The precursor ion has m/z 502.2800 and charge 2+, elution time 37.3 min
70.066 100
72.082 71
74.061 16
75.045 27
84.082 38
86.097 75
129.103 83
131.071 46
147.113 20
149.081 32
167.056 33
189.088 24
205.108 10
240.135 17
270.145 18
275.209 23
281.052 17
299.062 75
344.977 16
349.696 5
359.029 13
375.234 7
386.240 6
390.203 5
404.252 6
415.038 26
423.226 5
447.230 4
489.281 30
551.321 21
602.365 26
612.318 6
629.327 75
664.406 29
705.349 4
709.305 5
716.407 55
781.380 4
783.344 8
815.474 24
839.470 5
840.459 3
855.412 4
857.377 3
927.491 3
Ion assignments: y3 = 375.234; y4 = 489.281; y5 = 602.365; y6 = 716.407; y7 = 815.474; b2 = 189.088; b6 = 629.327; y6-H2O++ = 349.696; b3-H2O = 270.145; Imm-V = 72.082; Imm-T = 74.061; Imm-L/I = 86.097
Suggested sequence: STVNINSLR (99%)
Protein: Pre-mRNA-splicing regulator, putative (PF3D7_1230800, Q8I5B2)
Position in protein: 75-83
Order not shown by the fragments: S1-T2, S7-R9
Probably co-isolated: TGIKDNPLIFEKK, charge 3, m/z 501.62; its peaks: y1 = 147.113; y2 = 275.209; y3 = 404.252; y4 = 551.321; y5 = 664.406; b8 = 839.470

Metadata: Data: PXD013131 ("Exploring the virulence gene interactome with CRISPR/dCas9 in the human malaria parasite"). The sample originates from Plasmodium falciparum 3D7. Recorded for this sample: strain: 3D7. Peptides were produced with trypsin as the protease. Run on Q Exactive HF-X, fragmented with HCD.